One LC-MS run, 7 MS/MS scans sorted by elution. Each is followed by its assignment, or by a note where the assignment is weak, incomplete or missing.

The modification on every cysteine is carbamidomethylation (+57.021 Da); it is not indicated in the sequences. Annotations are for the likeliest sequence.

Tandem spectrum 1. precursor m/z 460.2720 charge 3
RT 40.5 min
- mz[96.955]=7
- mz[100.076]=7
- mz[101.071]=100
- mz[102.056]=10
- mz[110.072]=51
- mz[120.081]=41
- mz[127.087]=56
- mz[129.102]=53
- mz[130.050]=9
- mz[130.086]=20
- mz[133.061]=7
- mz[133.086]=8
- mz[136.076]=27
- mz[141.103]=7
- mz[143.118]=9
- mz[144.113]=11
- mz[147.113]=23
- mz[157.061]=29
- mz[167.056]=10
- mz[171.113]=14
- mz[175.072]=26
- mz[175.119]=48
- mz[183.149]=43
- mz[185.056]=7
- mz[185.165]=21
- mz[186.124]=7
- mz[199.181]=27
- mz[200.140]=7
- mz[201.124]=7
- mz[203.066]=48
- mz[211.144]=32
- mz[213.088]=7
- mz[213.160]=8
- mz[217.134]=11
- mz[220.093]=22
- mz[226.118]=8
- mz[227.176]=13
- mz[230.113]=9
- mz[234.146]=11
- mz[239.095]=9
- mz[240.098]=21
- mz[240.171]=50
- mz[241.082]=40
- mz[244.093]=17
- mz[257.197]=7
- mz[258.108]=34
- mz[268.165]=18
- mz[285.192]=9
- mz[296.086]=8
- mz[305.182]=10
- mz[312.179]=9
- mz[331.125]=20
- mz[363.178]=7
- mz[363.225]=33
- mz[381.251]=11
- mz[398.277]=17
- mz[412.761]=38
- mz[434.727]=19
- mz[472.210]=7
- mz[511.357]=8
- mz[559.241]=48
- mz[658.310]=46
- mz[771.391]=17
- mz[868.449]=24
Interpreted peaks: 175.119 y1, 312.179 y2, 472.210 y3, 559.241 y4, 658.310 y5, 771.391 y6, 868.449 y7, 434.727 y7 2+, 285.192 b2, 398.277 b3, 511.357 b4, 268.165 b2-NH3, 381.251 b3-NH3, 144.113 a1, 257.197 a2, 110.072 imm(H)
Sequences that fit:
- K(carb)LLLPLVSCHR, probability 0.70

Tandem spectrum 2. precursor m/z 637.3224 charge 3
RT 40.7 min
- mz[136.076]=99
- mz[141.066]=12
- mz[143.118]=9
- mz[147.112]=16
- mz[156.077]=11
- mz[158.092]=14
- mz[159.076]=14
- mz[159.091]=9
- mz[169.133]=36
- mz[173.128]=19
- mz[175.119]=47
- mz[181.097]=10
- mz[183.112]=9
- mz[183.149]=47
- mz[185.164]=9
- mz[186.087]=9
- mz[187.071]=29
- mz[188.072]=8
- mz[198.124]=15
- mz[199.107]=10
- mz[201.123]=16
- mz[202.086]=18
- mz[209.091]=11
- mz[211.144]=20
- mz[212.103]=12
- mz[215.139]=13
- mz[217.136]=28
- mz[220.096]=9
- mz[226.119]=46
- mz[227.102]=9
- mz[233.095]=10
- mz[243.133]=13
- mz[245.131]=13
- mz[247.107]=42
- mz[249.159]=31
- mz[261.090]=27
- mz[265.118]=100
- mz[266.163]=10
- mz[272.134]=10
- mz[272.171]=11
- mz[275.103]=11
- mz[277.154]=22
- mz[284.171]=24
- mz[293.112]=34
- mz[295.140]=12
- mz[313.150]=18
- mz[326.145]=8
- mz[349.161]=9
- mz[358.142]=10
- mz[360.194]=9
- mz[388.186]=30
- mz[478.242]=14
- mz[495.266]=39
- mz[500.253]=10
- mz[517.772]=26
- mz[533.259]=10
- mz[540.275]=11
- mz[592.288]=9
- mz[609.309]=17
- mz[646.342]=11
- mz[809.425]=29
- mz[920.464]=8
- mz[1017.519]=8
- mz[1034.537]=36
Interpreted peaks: 147.112 y1, 284.171 y2, 495.266 y4, 609.309 y5, 809.425 y7, 1034.537 y9, 517.772 y9 2+, 293.112 b2, 478.242 y4-NH3, 592.288 y5-NH3, 920.464 y8-NH3, 1017.519 y9-NH3, 275.103 b2-H2O, 388.186 b3-H2O, 265.118 a2, 295.140 int. PQS-H2O, 313.150 int. PQS, 326.145 int. NPN, 349.161 int. PNH, 358.142 int. MEP, 540.275 int. PQSIN, 136.076 imm(Y)
Sequences that fit:
- EYLMEPLPQSINPNHK, probability 0.90
Molecular formula: C85H132N22O26S

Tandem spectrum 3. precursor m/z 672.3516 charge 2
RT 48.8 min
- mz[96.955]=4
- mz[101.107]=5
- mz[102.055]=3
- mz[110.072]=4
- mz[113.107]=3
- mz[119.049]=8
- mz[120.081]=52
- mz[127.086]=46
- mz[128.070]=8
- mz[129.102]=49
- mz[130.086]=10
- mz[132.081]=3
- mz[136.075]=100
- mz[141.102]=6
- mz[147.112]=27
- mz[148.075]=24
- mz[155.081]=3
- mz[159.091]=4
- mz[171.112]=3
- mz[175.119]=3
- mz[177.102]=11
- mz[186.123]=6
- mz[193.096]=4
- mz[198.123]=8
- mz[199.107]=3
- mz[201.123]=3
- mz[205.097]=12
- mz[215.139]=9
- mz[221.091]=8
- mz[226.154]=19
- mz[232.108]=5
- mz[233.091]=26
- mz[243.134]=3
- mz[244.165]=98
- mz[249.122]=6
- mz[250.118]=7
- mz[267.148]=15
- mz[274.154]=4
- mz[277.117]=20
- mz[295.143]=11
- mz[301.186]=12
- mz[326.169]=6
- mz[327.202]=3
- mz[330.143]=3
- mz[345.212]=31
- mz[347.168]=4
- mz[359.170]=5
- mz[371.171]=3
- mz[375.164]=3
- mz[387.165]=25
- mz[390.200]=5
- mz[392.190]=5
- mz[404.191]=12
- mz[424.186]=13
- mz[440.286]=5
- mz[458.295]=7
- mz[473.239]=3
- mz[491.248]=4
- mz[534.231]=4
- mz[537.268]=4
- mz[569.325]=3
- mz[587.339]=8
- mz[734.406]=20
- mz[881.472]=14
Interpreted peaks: none made
Sequences that fit: unknown

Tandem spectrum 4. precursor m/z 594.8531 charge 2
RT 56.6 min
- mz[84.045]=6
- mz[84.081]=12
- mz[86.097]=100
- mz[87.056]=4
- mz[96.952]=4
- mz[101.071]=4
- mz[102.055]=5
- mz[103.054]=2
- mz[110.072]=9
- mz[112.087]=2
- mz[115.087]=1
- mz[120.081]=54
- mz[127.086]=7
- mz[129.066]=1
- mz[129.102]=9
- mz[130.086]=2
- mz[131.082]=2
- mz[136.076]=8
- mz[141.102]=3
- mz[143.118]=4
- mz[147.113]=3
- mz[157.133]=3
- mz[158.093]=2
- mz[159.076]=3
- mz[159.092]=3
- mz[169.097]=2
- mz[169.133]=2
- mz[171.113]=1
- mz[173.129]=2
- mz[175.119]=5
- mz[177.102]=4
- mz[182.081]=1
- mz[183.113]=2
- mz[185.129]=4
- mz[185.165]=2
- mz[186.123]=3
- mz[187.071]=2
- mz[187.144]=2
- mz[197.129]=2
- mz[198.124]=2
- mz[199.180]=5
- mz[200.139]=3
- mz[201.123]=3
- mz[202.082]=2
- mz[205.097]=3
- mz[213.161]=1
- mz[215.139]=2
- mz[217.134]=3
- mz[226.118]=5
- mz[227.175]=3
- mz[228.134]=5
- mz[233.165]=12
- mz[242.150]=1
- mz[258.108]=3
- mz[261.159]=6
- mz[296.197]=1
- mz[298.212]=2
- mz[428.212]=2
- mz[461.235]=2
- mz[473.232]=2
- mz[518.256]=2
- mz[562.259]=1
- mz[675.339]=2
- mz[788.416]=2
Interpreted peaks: none made
Sequences that fit: no confident match

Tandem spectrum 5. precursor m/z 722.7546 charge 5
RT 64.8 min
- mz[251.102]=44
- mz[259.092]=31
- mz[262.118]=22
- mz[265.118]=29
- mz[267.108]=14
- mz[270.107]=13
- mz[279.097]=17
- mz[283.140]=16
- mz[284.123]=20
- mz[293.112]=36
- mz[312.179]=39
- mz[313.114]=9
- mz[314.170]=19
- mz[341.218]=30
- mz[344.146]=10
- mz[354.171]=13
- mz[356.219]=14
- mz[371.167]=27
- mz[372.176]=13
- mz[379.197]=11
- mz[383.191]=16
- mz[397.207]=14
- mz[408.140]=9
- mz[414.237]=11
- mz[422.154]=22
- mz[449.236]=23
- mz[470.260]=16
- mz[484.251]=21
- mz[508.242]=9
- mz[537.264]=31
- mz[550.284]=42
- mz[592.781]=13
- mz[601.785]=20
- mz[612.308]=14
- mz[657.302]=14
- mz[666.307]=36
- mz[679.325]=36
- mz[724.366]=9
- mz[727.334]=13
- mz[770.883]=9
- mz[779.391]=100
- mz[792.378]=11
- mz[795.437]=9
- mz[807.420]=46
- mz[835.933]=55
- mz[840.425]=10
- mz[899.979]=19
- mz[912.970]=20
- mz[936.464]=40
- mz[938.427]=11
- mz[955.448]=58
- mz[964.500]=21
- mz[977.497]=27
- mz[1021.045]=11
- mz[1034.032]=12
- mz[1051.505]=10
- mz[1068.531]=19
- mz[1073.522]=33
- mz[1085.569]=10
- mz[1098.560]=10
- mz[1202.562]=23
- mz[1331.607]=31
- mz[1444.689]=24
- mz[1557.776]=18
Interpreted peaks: none made
Sequences that fit: not identified

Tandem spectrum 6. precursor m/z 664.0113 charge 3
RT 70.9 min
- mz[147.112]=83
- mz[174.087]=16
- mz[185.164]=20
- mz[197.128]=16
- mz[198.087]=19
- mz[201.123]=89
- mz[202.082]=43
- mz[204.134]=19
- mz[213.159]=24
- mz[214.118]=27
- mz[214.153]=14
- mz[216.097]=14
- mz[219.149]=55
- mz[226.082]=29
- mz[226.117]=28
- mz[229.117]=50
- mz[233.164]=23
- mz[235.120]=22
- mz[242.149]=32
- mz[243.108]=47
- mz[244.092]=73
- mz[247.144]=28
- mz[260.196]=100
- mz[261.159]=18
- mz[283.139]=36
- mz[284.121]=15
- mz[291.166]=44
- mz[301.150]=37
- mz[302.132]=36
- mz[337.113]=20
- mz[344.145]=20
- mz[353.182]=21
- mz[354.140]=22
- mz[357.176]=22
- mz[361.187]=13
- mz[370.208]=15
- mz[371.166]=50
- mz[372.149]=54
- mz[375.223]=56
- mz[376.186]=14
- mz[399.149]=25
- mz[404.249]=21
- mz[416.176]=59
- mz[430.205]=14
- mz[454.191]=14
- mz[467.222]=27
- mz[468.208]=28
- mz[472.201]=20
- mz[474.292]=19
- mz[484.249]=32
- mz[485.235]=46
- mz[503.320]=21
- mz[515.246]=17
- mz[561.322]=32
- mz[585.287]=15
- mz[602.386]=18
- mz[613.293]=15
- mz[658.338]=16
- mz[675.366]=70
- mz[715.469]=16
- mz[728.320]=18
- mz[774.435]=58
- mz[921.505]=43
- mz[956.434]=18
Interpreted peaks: 147.112 y1, 260.196 y2, 375.223 y3, 474.292 y4, 561.322 y5, 675.366 y6, 774.435 y7, 921.505 y8, 243.108 b2, 372.149 b3, 485.235 b4, 613.293 b5, 728.320 b6, 956.434 b8, 226.082 b2-NH3, 354.140 b3-H2O, 467.222 b4-H2O, 468.208 b4-NH3, 658.338 prec-NH3 3+, 283.139 int. VNS-H2O, 301.150 int. VNS, 302.132 int. SVD, 344.145 int. DLD, 357.176 int. LQD, 361.187 int. FVN, 376.186 int. DLF, 416.176 int. NSVD, 472.201 int. QDLD
Sequences that fit:
- NQQ(deam)LQDLDLFVNSVDLK, probability 0.30
- N(deam)QQLQDLDLFVNSVDLK, probability 0.20
- N(deam)QQLQDLDIFVNSVDIK, probability 0.20
- NQQLQ(deam)DLDLFVNSVDLK, probability 0.20

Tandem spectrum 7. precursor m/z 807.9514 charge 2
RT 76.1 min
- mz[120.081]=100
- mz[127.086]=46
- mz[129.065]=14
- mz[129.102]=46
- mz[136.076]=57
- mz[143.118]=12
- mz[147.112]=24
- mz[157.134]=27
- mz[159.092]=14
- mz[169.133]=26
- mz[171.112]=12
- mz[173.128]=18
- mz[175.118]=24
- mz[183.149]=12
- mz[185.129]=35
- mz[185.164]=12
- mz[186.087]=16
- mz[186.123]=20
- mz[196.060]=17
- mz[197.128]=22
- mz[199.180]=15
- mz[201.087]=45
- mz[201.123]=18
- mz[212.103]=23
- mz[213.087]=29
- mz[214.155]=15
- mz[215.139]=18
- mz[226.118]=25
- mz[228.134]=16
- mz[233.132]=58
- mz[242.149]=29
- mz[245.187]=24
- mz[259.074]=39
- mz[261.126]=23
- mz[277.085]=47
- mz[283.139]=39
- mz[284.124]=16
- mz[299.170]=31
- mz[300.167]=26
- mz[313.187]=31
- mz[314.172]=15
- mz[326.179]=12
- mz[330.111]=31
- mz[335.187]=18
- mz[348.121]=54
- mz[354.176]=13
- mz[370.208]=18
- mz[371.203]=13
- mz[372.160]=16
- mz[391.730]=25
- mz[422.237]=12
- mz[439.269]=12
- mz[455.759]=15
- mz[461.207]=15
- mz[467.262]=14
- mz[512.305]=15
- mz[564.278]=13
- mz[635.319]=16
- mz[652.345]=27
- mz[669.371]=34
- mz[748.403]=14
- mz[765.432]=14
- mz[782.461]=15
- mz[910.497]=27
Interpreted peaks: 245.187 y2, 300.167 b3, 371.203 b4, 669.371 b7, 335.187 b7 2+, 782.461 b8, 391.730 b8 2+, 910.497 b9, 455.759 b9 2+, 512.305 b10 2+, 212.103 b2-NH3, 283.139 b3-NH3, 354.176 b4-NH3, 467.262 b5-NH3, 652.345 b7-NH3, 326.179 b7-H2O 2+, 765.432 b8-NH3, 299.170 int. ALN, 313.187 int. AIQ, 314.172 int. IAE, 330.111 int. AEM(ox)-H2O, 348.121 int. AEM(ox), 370.208 int. AALN, 461.207 int. IAEM(ox)
Sequences that fit:
- K(carb)GAALNAIQIAEM(ox)LL, probability 0.85
Molecular formula: C70H123N19O22S

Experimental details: Protease for the digest: trypsin. Fragment ions were generated by HCD.